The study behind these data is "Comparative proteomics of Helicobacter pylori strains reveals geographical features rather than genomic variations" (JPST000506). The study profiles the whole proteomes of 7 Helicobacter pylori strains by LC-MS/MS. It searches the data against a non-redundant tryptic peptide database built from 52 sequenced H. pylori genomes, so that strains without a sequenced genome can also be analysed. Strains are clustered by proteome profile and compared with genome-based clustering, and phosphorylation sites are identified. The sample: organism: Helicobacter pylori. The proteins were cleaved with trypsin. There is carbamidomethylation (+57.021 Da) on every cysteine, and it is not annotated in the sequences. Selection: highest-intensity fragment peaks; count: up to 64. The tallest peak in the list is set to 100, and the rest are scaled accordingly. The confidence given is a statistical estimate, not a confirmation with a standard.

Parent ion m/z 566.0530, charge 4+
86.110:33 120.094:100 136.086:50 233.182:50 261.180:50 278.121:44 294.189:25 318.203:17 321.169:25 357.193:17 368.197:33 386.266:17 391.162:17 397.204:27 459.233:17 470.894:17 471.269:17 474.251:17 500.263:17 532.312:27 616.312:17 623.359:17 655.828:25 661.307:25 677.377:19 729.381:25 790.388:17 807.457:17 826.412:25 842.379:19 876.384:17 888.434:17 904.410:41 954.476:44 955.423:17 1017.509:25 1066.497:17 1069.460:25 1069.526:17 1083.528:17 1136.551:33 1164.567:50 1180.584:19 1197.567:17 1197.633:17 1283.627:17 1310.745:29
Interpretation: YGGAITAGLFLNEFIRDEFK, very likely, 90%
Modifications: none
Molecular formula: C106H157N25O30
Explained intensity: 24%
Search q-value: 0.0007
Protein's organism: Helicobacter pylori
Neutral mass: 2260.183 Da
Explained peaks: 294.189 = y_2, 807.457 = y_6, 954.476 = y_7, 1083.528 = y_8, 1197.567 = y_9, 655.828 = y_10^2, 729.381 = y_11^2, 278.121 = b_3, 790.388 = y_6-17, 1066.497 = y_8-17, 1180.584 = y_9-17, 616.312 = b_7-18, 391.162 = int. NEF